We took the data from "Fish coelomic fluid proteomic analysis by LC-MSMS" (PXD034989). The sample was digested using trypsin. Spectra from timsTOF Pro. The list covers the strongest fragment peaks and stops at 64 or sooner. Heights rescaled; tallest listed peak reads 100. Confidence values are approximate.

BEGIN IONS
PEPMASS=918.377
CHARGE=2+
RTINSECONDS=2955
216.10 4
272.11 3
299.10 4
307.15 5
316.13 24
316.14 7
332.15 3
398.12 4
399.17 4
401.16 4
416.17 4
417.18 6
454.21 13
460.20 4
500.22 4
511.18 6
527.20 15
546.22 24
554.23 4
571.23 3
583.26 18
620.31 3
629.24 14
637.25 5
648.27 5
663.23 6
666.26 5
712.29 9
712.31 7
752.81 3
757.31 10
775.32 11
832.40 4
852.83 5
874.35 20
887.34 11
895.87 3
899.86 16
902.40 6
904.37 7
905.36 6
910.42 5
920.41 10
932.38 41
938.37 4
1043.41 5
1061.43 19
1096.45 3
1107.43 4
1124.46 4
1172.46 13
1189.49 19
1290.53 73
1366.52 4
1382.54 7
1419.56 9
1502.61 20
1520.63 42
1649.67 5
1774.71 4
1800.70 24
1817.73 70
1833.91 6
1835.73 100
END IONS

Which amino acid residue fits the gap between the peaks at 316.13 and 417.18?
Delta = 101.05; match: threonine (T) (residue mass 101.05).

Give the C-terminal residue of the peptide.
Lysine, symbol K.

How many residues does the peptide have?
14 residues in total.

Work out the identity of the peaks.
307.15 = y2 | 454.21 = y3 | 583.26 = y4 | 712.31 = y5 | 932.38 = y7 | 1061.43 = y8 | 1189.49 = y9 | 1290.53 = y10 | 1419.56 = y11 | 1520.63 = y12 | 1649.67 = y13 | 316.13 = b2 | 417.18 = b3 | 546.22 = b4 | 775.32 = b6 | 904.37 = b7 | 1124.46 = b9 | 1382.54 = b11 | 1043.41 = y8-H2O | 1172.46 = y9-NH3 | 637.25 = y10-NH3++ | 1502.61 = y12-H2O | 399.17 = b3-H2O | 757.31 = b6-H2O | 887.34 = b7-NH3 | 1107.43 = b9-NH3 | 332.15 = internal TET | 460.20 = internal TETQ

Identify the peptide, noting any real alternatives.
WETETQEGYEEFC[+57.0215]K
Estimated probability: 99%
Competing matches: n/a

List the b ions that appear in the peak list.
b2, b3, b4, b6, b7, b9 and b11.